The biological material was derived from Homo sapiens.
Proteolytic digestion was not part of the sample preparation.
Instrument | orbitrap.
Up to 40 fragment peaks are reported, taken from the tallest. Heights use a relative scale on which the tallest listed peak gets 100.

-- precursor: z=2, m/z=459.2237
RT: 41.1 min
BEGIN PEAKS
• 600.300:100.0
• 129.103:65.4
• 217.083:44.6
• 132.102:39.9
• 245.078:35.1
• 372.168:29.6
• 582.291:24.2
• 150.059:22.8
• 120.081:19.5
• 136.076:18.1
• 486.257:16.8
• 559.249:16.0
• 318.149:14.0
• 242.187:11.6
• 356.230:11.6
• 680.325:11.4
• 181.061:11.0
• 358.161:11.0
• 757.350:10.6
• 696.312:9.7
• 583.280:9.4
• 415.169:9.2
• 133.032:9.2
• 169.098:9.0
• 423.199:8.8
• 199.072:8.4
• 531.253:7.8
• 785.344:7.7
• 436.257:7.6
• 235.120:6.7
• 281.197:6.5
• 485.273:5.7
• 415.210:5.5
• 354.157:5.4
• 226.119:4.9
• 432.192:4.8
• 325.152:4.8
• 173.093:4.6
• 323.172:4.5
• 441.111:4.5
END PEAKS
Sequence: DEIKNPAM
Est. probability: 0.99
Could also be: -
Molecular formula: C38H64N10O14S
Monoisotopic mass: 916.4324 Da
Backbone bonds with an ion: 5 of 7
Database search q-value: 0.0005
Observed mass: 916.433 Da
Order not fixed by the main ion series: D1-E2, P6-A7
Assigned peaks: 150.059 = y1, 169.098 = int(PA), 217.083 = a2, 235.120 = b4-NH3^2, 242.187 = int(IK), 245.078 = b2, 318.149 = y3, 356.230 = int(IKN), 358.161 = b3, 415.169 = y4-NH3, 432.192 = y4, 485.273 = int(EIKN), 486.257 = b4, 582.291 = b5-H2O, 583.280 = b5-NH3, 600.300 = b5, 680.325 = b6-NH3